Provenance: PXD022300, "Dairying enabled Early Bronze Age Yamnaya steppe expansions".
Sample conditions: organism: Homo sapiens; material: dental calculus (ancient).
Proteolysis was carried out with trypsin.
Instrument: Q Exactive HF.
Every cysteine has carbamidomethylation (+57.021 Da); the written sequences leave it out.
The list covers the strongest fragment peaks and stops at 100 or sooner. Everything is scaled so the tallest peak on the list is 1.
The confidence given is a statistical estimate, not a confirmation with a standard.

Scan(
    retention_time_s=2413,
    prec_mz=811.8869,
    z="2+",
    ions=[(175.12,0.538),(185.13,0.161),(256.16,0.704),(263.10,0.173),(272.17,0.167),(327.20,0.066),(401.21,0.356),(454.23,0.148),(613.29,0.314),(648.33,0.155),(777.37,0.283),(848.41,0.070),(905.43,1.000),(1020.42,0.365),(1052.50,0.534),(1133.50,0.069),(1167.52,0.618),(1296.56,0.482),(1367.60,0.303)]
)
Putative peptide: AALAEDFGAETAEATR 0.99
Mods: none
Chemical formula: C68H107N19O27
Calculated mass: 1621.7584 Da
Matched intensity: 76%
Bonds covered: 9 of 15
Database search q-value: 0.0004
Residues the ladder does not order: A1-L3, T11-T15
Identified fragments:
ion	m/z
y1	175.12
y6	648.33
y7	777.37
y8	848.41
y9	905.43
y10	1052.50
y11	1167.52
y12	1296.56
y13	1367.60
b3	256.16
b4	327.20
int. AL	185.13